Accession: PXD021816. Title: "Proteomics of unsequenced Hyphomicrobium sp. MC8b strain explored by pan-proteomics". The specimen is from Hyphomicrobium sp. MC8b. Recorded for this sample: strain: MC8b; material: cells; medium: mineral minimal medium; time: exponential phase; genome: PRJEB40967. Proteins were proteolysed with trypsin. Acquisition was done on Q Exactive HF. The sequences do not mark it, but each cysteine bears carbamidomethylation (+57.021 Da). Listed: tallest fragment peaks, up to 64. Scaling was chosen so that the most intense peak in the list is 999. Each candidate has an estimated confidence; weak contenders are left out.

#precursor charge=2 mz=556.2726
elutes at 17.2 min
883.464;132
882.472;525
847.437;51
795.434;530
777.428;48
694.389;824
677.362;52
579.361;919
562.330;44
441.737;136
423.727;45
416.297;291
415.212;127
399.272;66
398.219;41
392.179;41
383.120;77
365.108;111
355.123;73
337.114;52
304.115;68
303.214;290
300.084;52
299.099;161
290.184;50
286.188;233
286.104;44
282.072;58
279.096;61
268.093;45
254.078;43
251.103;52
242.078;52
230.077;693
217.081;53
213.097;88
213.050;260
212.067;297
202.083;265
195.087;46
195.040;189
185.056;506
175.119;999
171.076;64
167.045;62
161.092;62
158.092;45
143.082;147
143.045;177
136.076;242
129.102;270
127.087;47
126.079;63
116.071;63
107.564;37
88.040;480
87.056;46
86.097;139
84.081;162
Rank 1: DNSTDYIKR
Conf.: near certain
Elemental formula: C46H74N14O18 | Calculated mass: 1110.5306 Da | Explained intensity: 75% | Backbone bonds with an ion: 7 of 8 | Residues the ladder does not order: D1-N2
Annotation: 84.081 -> immonium K-NH3, 86.097 -> immonium L/I, 87.056 -> immonium N, 88.040 -> a1, 136.076 -> immonium Y, 158.092 -> y1-NH3, 175.119 -> y1, 202.083 -> a2, 212.067 -> b2-H2O, 213.050 -> b2-NH3, 217.081 -> internal-TD, 230.077 -> b2, 251.103 -> internal-DY-CO, 279.096 -> internal-DY, 286.104 -> internal-STD-H2O, 286.188 -> y2-NH3, 290.184 -> y4 2+, 299.099 -> b3-H2O, 300.084 -> b3-NH3, 303.214 -> y2, 304.115 -> internal-STD, 392.179 -> internal-DYI, 398.219 -> y6 2+, 399.272 -> y3-NH3, 416.297 -> y3, 441.737 -> y7 2+, 562.330 -> y4-NH3, 579.361 -> y4, 677.362 -> y5-NH3, 694.389 -> y5, 777.428 -> y6-H2O, 795.434 -> y6, 882.472 -> y7